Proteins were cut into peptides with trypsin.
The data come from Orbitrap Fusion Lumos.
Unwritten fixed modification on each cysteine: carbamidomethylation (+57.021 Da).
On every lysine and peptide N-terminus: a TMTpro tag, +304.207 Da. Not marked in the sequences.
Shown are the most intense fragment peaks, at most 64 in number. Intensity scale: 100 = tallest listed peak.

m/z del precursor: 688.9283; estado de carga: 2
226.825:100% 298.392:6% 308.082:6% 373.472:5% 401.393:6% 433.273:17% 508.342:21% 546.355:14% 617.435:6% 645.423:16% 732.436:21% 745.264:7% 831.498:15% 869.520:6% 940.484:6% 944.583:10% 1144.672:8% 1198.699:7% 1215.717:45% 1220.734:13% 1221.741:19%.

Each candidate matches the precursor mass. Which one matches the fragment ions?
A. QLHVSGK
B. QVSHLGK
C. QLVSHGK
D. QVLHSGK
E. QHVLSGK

C.

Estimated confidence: high
Fragment matches: y(2) 508.342, y(4) 732.436, y(5) 831.498, y(6) 944.583, b(1) 433.273, b(2) 546.355, b(3) 645.423, b(5) 869.520, a(3) 617.435